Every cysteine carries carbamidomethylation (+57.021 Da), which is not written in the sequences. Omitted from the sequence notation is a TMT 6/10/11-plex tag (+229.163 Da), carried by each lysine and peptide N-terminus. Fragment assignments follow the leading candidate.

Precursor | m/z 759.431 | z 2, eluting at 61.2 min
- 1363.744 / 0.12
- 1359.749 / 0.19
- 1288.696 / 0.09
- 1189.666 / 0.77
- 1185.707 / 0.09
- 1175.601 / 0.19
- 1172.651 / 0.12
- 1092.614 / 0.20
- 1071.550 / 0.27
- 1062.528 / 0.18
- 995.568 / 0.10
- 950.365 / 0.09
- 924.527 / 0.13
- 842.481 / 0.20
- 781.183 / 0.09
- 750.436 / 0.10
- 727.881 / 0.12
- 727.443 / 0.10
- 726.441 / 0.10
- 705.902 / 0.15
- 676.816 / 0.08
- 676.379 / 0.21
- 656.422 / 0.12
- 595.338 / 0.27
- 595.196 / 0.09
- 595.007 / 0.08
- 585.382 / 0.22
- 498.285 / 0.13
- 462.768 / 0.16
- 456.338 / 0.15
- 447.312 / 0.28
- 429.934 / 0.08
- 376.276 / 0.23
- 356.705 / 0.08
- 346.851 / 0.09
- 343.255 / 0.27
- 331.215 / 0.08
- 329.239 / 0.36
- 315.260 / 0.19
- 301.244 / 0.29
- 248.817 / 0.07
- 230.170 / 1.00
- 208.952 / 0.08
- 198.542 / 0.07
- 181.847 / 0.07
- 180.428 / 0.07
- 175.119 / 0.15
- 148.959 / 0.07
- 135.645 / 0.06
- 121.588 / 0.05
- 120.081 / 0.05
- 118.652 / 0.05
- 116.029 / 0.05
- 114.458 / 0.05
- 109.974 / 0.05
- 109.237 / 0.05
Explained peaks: 376.276 = y1 +K, 447.312 = y2 +A, 676.379 = y4 +ND, 1062.528 = y8, 1175.601 = y9 +L, 343.255 = b1 +L, 456.338 = b2 +L, 585.382 = b3 +E, 656.422 = b4 +A, 727.443 = b5 +A, 842.481 = b6 +D, 1071.550 = b8 +ND, 315.260 = a1, 750.436 = precursor-H2O^2, 230.170 = tag ion
Leading candidate: LLEAADNDAK [99%]
Mods: only the fixed ones
Molecular formula: C60[13C]8H114N14[15N]2O22
Monoisotopic mass: 1516.8503 Da
Intensity explained: 42%
Source protein: Tetraspanin (TSPAN8, A0ABI7WRJ1)
Position in protein: 127-136
Species: Felis catus

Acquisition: Species sampled: Felis catus. Conditions of this sample: material: kidney medulla. Protease used: trypsin. Instrument of acquisition: Orbitrap Fusion Lumos.